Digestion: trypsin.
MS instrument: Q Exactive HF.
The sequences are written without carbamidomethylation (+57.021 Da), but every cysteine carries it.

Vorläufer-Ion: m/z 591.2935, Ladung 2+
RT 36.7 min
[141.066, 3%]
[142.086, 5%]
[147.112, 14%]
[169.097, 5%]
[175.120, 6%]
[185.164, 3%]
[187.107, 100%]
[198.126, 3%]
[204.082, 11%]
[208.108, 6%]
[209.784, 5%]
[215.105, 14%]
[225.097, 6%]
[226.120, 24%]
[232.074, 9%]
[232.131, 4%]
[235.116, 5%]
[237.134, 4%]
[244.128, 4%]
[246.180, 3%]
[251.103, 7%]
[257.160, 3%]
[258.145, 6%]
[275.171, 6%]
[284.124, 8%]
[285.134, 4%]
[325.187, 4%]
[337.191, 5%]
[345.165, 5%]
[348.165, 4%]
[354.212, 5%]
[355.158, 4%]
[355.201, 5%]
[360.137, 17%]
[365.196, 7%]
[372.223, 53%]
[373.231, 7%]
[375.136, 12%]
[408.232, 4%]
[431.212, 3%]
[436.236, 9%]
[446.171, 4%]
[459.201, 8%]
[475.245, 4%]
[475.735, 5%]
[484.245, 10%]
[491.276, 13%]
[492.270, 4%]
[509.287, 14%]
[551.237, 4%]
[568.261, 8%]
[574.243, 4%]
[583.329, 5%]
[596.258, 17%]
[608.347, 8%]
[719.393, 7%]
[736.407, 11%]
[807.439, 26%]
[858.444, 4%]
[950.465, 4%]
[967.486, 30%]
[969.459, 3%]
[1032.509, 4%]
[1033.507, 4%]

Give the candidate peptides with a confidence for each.
1. DVCAQVHPQK, probability 0.99

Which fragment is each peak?
147.112 -> y1, 275.171 -> y2, 372.223 -> y3, 509.287 -> y4, 608.347 -> y5, 736.407 -> y6, 807.439 -> y7, 967.486 -> y8, 484.245 -> y8++, 215.105 -> b2, 375.136 -> b3, 446.171 -> b4, 257.160 -> y2-H2O, 258.145 -> y2-NH3, 354.212 -> y3-H2O, 355.201 -> y3-NH3, 719.393 -> y6-NH3, 950.465 -> y8-NH3, 475.735 -> y8-NH3++, 187.107 -> a2, 204.082 -> int(CA-CO), 226.120 -> int(PQ), 232.074 -> int(CA), 235.116 -> int(HP), 237.134 -> int(VH), 459.201 -> int(VCAQ)

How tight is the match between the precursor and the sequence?
The theoretical value, m/z 591.2902, yields a relative error of +5.5 ppm.